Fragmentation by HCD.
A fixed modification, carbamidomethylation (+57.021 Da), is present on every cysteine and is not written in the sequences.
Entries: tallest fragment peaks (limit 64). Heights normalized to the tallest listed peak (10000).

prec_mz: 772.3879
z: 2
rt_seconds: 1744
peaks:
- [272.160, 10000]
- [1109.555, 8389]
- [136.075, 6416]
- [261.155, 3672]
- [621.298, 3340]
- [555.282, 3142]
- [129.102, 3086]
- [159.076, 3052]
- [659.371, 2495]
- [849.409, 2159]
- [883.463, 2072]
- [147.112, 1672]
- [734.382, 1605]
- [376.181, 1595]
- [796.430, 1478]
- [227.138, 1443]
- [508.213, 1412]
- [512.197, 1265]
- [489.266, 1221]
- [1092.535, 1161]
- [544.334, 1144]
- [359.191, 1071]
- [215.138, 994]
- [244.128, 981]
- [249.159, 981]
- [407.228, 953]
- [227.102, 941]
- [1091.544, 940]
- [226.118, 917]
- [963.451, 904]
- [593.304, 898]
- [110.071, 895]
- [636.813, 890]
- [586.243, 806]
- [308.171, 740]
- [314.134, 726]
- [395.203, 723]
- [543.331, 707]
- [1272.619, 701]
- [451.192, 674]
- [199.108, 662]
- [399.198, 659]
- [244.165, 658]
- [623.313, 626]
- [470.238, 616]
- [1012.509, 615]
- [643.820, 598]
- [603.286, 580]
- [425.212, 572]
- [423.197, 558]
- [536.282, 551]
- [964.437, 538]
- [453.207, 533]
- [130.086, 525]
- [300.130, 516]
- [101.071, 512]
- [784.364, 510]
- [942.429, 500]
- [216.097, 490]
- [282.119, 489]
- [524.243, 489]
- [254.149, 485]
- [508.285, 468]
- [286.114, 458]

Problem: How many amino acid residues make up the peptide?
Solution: Peptide length = 14 residues.

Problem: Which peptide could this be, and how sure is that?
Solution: TGLYPESHGIIDNK
ID confidence: 0.99

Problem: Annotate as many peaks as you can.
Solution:
y1	147.112
y2	261.155
y3	376.181
y4	489.266
y6	659.371
y7	796.430
y8	883.463
y9	1012.509
y10	1109.555
y10(2+)	555.282
y11	1272.619
y11(2+)	636.813
b2	159.076
b3	272.160
b9	942.429
y1-18	129.102
y1-17	130.086
y2-17	244.128
y10-18	1091.544
y10-17	1092.535
b3-18	254.149
a3	244.165
PE-28 internal	199.108
PE internal	227.102
SHG internal	282.119
HGI internal	308.171
PES internal	314.134
SHGI internal	395.203
PESH internal	451.192
PESHG internal	508.213
PESHGI internal	621.298
Imm-H	110.071
Imm-Y	136.075